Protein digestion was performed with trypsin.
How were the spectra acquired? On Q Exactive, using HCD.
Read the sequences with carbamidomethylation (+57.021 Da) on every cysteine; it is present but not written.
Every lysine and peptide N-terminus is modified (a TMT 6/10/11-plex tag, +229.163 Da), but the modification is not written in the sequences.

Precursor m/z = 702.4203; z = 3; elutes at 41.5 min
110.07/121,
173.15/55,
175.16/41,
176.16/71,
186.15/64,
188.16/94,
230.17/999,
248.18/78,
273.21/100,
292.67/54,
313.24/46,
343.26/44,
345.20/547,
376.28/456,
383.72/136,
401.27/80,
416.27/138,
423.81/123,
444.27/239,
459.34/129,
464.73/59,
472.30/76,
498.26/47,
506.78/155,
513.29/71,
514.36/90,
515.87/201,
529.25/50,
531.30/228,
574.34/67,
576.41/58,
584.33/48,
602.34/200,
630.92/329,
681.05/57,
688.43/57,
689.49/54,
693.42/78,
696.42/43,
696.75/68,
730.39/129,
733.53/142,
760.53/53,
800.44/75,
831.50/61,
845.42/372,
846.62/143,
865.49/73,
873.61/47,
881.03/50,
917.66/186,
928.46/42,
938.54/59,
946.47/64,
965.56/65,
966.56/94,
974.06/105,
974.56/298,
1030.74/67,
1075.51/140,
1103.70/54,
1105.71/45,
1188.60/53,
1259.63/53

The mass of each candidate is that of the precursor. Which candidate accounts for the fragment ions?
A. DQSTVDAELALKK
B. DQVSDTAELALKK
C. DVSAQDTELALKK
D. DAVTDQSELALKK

Choice C, DVSAQDTELALKK. A count of matched b and y ions gives 15 for A, 15 for B, 23 for C and 15 for D.

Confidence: high
Peaks accounted for:
ion	m/z
whole tag	230.17
b1	345.20
y1	376.28
a2	416.27
y3^2	423.81
b2	444.27
y4^2	459.34
b3-H2O	513.29
y5^2	515.87
b3	531.30
a4	574.34
b4-H2O	584.33
b4	602.34
y7^2	630.92
y8^2	688.43
parent-H2O^3	696.42
parent-NH3^3	696.75
b5	730.39
y2	733.53
y11^2	831.50
b6	845.42
y3	846.62
b12^2	865.49
y12^2	881.03
y4	917.66
b7-H2O	928.46
b7	946.47
y5	1030.74
b8	1075.51
b9	1188.60
b10	1259.63